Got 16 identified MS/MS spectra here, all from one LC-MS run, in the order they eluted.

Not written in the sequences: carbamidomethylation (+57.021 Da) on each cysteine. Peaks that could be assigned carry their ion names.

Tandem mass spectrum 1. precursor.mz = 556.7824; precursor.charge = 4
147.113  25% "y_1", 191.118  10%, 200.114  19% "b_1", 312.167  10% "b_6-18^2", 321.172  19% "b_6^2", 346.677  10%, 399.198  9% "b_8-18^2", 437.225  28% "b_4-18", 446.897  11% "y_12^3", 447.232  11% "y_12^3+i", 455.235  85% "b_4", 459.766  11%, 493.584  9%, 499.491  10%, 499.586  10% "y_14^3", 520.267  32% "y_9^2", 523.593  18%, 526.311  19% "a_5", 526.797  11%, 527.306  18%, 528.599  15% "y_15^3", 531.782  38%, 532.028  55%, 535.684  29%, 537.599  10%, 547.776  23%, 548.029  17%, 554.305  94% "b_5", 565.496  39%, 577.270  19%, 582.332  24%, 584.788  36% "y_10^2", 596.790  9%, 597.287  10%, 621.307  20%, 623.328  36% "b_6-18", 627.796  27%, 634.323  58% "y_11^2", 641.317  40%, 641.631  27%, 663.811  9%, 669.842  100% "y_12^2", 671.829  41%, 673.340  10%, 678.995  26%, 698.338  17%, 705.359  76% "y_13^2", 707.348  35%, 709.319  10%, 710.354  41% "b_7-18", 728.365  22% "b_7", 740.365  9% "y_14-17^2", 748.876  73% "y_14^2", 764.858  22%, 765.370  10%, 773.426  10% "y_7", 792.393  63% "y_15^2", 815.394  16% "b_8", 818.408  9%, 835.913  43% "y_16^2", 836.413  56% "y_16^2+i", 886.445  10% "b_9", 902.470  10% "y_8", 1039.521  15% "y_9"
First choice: (carb)-RPASVSSSAAVEHEQREAAAK 99%
Calculated mass: 2223.0992 Da
Precursor error: +0.6 ppm
Protein's organism: Homo sapiens
Measured neutral mass: 2223.100 Da
Order not shown by the fragments: P2-S4, Q15-A20

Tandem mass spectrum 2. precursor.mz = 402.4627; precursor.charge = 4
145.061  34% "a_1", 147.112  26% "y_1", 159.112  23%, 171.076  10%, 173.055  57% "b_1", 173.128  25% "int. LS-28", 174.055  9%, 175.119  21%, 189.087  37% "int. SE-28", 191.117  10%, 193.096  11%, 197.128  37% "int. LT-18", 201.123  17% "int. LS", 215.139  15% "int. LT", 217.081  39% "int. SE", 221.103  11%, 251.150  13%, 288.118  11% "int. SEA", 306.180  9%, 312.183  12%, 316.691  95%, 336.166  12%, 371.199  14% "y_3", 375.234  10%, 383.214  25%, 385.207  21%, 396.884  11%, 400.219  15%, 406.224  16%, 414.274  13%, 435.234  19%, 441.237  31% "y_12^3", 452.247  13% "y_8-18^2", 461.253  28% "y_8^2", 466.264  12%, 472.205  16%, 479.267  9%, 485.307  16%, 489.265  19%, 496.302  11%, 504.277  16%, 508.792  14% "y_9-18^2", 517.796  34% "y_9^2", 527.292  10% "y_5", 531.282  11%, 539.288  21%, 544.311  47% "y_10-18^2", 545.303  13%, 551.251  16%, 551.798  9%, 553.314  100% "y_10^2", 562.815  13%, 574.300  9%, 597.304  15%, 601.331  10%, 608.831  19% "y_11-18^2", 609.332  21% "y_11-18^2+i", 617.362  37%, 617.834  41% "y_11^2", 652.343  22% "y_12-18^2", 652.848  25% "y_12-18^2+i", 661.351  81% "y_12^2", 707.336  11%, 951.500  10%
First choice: (carb)-ELSEALTRHGVSHK 99%
Calculated mass: 1605.8223 Da
Precursor error: -0.4 ppm
Protein's organism: Homo sapiens
Measured neutral mass: 1605.822 Da
Order not shown by the fragments: T7-H9, G10-V11, S12-H13

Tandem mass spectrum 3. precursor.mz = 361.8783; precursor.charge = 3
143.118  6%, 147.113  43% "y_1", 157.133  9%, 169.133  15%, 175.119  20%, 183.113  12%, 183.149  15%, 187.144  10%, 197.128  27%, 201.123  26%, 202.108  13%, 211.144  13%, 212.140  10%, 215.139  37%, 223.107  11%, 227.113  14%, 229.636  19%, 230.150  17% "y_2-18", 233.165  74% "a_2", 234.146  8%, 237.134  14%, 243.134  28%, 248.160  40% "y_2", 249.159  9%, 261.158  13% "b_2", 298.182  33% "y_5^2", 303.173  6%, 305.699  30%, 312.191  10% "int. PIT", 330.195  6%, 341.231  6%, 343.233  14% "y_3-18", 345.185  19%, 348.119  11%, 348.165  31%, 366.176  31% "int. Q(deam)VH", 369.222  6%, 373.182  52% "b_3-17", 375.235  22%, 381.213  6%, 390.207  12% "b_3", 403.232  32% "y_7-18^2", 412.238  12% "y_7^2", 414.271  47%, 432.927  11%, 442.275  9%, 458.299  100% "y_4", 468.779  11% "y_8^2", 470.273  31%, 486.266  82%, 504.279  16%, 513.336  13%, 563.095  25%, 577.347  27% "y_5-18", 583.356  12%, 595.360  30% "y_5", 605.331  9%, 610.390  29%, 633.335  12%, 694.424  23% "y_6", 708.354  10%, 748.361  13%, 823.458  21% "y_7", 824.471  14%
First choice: FIQ(deam)VHPITK 99%
Calculated mass: 1082.6124 Da
Precursor error: +0.6 ppm
Protein's organism: Homo sapiens
Measured neutral mass: 1082.613 Da
Order not shown by the fragments: P6-I7

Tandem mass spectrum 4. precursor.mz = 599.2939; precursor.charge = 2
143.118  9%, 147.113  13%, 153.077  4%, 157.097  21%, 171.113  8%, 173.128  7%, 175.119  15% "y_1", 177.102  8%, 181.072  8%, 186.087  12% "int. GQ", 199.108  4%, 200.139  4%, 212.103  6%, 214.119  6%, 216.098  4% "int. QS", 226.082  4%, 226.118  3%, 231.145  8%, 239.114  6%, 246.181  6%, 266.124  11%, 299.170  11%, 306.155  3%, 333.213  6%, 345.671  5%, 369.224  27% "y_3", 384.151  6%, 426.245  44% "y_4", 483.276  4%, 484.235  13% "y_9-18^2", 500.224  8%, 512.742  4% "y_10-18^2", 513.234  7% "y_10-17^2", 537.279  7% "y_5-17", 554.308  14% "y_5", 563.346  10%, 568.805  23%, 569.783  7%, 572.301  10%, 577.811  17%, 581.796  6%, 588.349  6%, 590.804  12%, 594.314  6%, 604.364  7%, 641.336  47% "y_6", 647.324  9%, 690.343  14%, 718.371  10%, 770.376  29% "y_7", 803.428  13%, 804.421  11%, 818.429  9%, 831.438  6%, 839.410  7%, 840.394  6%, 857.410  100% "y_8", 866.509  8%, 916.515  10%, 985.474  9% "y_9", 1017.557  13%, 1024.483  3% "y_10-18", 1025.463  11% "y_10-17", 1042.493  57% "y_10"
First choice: (ac)-LGQSESQGPPR 99%
Calculated mass: 1196.5786 Da
Precursor error: -4.4 ppm
Protein's organism: Homo sapiens
Measured neutral mass: 1196.573 Da
Order not shown by the fragments: none

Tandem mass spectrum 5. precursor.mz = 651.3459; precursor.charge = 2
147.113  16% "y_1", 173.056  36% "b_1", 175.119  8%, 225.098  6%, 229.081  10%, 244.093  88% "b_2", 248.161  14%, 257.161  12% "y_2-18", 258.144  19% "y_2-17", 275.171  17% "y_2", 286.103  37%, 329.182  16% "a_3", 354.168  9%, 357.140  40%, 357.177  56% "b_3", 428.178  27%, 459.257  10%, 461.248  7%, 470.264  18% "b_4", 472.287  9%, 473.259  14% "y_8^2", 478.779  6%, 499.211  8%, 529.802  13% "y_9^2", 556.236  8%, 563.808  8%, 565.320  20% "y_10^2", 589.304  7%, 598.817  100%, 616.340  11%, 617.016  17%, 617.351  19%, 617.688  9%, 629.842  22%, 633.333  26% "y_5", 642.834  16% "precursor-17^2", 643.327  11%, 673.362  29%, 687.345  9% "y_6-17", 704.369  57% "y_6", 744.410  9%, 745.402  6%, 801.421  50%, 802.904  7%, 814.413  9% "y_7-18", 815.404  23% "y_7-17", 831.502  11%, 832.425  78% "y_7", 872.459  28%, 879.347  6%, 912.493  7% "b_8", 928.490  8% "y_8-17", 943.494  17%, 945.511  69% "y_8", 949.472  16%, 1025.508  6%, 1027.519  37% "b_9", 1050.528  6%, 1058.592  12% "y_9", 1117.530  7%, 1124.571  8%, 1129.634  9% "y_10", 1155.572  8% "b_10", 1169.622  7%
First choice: (carb)-EALLQASRDQK 99%
Calculated mass: 1300.6735 Da
Precursor error: +2.9 ppm
Protein's organism: Homo sapiens
Measured neutral mass: 1300.677 Da
Order not shown by the fragments: S7-R8

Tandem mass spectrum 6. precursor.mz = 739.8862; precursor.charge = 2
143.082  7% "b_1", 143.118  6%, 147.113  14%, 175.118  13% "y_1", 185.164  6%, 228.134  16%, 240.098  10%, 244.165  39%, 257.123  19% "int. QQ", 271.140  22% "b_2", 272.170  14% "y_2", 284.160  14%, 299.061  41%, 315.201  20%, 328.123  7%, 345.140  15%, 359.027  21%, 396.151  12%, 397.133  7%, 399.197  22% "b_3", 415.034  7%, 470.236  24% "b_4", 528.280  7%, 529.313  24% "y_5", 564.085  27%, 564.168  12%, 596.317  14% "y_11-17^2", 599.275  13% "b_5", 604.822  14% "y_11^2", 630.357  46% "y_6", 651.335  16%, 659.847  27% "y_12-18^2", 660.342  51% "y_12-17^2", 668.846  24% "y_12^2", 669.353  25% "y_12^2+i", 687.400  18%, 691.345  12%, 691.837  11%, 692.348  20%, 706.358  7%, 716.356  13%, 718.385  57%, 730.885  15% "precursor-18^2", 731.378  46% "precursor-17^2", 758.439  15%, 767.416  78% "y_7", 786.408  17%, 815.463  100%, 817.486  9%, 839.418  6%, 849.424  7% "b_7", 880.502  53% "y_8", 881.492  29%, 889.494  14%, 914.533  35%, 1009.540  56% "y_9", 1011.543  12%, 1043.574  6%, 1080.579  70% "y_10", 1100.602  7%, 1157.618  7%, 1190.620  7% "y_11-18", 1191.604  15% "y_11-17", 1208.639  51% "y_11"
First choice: (carb)-VQQAELHTGSLPR 99%
Calculated mass: 1477.7637 Da
Precursor error: -4.0 ppm
Protein's organism: Homo sapiens
Measured neutral mass: 1477.758 Da
Order not shown by the fragments: G9-L11

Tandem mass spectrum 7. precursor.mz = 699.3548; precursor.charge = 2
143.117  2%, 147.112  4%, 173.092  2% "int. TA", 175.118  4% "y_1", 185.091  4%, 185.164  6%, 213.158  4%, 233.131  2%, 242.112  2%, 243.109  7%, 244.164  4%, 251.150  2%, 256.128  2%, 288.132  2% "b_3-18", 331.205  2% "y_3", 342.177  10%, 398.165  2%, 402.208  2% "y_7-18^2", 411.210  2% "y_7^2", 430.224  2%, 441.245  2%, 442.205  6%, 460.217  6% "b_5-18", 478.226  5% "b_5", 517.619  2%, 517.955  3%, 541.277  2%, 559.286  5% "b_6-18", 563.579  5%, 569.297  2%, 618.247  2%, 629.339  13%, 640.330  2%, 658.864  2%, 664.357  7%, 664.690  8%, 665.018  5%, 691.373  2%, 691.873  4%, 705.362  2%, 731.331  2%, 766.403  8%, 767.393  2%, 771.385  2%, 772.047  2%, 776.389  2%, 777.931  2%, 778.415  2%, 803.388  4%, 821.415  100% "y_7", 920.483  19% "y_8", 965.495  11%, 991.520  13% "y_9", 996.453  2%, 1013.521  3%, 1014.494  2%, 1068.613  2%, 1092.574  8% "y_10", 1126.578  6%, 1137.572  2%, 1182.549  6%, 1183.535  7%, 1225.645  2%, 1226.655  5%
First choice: FGTTAVPTYQ(deam)VGR 99%
Calculated mass: 1396.6987 Da
Precursor error: -2.6 ppm
Protein's organism: Homo sapiens
Measured neutral mass: 1396.695 Da
Order not shown by the fragments: F1-T3, P7-Q10, V11-G12

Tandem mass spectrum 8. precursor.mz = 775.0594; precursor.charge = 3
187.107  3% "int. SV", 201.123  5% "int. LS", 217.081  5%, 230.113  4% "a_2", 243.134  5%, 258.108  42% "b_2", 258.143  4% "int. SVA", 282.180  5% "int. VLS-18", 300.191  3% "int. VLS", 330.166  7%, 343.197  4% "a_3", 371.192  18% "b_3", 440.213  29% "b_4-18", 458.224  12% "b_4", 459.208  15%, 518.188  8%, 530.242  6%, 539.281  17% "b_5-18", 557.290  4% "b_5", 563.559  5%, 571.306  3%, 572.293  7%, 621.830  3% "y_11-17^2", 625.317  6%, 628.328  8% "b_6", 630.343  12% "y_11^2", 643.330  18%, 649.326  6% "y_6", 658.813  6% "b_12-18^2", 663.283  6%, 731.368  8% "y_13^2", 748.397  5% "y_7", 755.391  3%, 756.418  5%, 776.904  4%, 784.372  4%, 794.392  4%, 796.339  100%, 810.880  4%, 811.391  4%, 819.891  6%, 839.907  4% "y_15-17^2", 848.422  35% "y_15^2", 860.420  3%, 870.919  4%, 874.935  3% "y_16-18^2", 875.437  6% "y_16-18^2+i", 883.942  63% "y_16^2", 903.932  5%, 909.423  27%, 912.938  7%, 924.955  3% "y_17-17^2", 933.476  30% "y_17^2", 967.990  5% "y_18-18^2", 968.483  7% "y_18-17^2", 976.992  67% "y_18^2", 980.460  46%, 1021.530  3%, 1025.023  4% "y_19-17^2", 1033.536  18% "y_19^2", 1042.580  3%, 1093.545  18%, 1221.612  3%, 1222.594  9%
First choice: (carb)-DVLSVAFSSDNRQIVSGSRDK 90%
Calculated mass: 2322.1564 Da
Precursor error: -0.0 ppm
Protein's organism: Homo sapiens
Measured neutral mass: 2322.156 Da
Order not shown by the fragments: D1-V2, F7-S8, S9-D10, N11-I14, S16-K21

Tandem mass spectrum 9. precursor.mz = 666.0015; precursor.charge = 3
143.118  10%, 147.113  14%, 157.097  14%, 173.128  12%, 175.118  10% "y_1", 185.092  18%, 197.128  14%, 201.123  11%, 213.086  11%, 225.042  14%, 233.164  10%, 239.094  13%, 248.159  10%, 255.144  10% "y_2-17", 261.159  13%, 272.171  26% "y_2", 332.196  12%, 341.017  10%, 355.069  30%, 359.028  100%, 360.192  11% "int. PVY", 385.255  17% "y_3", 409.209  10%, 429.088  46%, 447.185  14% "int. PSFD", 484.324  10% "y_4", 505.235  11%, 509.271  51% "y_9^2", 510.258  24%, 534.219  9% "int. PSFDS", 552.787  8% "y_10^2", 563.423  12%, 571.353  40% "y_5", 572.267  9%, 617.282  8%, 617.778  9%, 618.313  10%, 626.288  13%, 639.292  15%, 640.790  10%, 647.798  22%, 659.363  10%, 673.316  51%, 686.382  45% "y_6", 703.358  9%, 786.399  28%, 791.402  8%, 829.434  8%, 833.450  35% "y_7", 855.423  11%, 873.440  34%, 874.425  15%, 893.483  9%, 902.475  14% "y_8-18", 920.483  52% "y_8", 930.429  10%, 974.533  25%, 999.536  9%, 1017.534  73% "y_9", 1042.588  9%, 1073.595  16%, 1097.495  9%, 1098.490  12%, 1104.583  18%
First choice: (ac)-M(ox)TEPVYLSPSFDSVLPR 90%
Calculated mass: 1994.9659 Da
Precursor error: +8.4 ppm
Protein's organism: Homo sapiens
Measured neutral mass: 1994.983 Da
Order not shown by the fragments: M1-L7

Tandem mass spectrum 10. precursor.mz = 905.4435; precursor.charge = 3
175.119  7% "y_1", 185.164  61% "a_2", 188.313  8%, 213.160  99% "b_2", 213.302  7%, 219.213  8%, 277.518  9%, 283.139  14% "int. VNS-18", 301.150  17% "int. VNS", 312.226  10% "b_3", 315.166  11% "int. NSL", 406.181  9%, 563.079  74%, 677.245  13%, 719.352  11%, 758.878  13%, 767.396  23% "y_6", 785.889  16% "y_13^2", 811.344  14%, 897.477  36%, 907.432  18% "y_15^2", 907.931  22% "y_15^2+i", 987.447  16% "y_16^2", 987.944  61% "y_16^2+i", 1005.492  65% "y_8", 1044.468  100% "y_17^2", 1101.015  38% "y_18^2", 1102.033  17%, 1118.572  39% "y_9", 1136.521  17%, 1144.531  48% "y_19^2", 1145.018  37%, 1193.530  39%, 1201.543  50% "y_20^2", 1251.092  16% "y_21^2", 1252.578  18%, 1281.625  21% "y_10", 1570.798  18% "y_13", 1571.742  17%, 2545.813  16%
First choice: VLVNSLNCDQSTTYLTHCFATLR picked at isotope +1 90%
Calculated mass: 2712.3000 Da
Protein's organism: Homo sapiens
Measured neutral mass: 2713.309 Da (M+1 peak)
Order not shown by the fragments: V1-L2, D9-Q10, S11-T13, T16-H17, C18-L22

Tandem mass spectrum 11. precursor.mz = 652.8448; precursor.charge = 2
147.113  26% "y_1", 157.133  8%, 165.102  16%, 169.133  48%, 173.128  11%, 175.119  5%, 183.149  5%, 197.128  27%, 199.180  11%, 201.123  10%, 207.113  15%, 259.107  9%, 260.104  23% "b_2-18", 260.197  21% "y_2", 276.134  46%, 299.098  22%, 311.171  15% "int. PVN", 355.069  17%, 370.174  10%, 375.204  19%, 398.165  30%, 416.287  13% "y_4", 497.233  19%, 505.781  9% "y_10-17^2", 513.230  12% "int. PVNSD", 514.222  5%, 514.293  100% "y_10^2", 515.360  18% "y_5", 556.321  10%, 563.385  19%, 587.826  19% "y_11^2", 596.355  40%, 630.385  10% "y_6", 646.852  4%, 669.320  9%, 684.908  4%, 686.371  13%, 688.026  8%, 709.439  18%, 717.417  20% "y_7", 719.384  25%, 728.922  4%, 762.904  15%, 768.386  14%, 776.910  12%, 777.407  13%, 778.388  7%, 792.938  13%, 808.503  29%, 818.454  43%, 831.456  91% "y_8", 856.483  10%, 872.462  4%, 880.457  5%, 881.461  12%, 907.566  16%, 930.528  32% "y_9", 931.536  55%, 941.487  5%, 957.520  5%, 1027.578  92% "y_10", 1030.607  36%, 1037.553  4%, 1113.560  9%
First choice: (carb)-SFPVNSDVGVLK 99%
Calculated mass: 1303.6772 Da
Precursor error: -1.7 ppm
Protein's organism: Homo sapiens
Measured neutral mass: 1303.675 Da
Order not shown by the fragments: G9-V10

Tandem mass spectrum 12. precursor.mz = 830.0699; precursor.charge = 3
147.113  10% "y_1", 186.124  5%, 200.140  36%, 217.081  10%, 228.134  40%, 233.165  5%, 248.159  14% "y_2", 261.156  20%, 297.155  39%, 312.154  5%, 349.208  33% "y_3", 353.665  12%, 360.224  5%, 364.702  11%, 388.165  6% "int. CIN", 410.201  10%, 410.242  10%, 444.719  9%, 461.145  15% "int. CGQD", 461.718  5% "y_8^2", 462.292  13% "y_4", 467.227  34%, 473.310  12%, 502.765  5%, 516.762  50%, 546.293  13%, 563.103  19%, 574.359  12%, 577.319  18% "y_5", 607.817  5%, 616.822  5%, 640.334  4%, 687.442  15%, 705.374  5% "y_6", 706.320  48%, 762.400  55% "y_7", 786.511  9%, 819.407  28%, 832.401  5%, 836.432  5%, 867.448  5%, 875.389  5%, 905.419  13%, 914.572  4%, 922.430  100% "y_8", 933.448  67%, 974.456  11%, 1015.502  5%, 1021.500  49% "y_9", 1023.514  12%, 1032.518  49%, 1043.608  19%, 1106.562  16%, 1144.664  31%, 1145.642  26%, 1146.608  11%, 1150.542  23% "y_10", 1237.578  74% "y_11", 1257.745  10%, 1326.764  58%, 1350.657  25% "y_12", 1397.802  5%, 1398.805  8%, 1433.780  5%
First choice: (ac)-M(ox)TTLFCINVLSEVCGQDITTK 90%
Calculated mass: 2487.1695 Da
Precursor error: +7.4 ppm
Protein's organism: Homo sapiens
Measured neutral mass: 2487.188 Da
Order not shown by the fragments: M1-V9

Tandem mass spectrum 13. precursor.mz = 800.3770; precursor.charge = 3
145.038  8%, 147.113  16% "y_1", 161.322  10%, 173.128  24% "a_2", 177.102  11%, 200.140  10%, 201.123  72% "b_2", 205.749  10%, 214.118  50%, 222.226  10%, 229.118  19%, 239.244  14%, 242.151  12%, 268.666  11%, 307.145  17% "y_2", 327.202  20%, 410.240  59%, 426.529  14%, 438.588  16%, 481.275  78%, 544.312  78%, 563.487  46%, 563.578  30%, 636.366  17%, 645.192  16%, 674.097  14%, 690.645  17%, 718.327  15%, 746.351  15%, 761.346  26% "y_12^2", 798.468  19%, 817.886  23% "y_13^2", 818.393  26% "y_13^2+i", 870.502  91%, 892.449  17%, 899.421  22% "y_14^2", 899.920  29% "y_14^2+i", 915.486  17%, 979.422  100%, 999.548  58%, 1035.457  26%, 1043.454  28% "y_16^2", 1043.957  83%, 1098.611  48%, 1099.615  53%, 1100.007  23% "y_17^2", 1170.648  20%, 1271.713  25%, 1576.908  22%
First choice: LSIQCYLSALDRCYSVYCK 90%
Calculated mass: 2398.1120 Da
Precursor error: -1.2 ppm
Protein's organism: Homo sapiens
Measured neutral mass: 2398.109 Da
Order not shown by the fragments: L1-S2, Q4-C5, S8-Y17

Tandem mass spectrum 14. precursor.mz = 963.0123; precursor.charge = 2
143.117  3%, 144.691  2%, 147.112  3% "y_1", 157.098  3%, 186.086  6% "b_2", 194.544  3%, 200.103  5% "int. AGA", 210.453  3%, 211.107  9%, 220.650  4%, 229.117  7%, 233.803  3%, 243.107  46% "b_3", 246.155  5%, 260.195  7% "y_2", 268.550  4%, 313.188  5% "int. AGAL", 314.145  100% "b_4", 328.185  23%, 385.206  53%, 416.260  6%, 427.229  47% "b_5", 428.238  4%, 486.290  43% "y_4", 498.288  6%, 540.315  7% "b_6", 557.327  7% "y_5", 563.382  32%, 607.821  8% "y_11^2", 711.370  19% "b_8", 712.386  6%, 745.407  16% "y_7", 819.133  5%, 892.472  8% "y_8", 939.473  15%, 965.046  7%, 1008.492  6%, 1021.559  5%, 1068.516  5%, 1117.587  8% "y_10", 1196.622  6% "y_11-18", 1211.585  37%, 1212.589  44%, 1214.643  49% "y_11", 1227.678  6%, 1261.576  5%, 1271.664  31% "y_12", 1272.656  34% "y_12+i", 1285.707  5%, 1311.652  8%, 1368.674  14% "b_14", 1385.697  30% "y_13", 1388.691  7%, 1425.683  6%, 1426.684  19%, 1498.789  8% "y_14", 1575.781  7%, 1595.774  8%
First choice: (carb)-AAGALLNGPPQFSTAPEIK 99%
Calculated mass: 1924.0054 Da
Precursor error: +2.4 ppm
Protein's organism: Homo sapiens
Measured neutral mass: 1924.010 Da
Order not shown by the fragments: A1-A2, P10-Q11, S13-T14, P16-E17

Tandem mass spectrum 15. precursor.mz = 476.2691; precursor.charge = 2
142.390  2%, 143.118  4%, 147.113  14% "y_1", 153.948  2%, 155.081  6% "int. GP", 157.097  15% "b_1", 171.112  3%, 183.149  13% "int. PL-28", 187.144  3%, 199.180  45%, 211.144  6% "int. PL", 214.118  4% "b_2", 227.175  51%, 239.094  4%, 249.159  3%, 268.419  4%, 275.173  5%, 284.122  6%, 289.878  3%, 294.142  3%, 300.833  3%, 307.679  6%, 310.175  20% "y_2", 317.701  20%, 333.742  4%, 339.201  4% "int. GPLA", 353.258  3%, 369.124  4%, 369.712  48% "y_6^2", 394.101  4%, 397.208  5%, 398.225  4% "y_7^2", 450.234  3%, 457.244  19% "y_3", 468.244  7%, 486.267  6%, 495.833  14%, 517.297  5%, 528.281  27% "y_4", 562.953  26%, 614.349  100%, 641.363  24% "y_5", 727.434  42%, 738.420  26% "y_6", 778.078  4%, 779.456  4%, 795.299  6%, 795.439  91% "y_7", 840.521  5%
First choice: (carb)-LGPLAFYK 99%
Calculated mass: 950.5226 Da
Precursor error: +1.1 ppm
Protein's organism: Homo sapiens
Measured neutral mass: 950.524 Da
Order not shown by the fragments: none

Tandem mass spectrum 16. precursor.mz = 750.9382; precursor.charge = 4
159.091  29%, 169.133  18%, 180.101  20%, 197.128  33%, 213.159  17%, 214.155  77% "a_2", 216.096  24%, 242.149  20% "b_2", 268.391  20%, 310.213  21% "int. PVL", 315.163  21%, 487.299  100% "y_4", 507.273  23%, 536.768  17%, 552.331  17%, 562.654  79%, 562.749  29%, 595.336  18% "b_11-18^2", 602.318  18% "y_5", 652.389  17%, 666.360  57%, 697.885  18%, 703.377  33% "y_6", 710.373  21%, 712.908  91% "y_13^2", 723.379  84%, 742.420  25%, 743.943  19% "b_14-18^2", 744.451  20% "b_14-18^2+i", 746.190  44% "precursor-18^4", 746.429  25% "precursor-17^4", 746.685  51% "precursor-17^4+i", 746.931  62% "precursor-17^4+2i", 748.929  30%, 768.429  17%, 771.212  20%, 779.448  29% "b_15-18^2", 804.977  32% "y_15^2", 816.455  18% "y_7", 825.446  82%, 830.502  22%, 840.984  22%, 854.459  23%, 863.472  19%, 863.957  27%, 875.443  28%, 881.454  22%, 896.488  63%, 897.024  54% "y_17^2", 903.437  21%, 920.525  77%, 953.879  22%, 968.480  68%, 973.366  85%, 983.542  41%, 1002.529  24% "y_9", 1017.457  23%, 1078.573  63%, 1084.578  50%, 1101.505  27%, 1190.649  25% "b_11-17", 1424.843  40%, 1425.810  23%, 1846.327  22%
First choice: QIGSVIRNPEILAIAPVLLDALTDPSRK picked at isotope +1 90%
Calculated mass: 2998.7179 Da
Protein's organism: Homo sapiens
Measured neutral mass: 2999.724 Da (M+1 peak)
Order not shown by the fragments: Q1-I2, G3-I11, L12-A13, I14-A15, P16-L19, D20-A21, P25-K28

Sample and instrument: The analysed material came from Homo sapiens. The sample: strain: NB4; material: cells; medium: RPMI-1640; method: label-free nanoLC-MS/MS, Q Exactive, Top10 HCD. Protease for the digest: trypsin. Peptide fragmentation: HCD.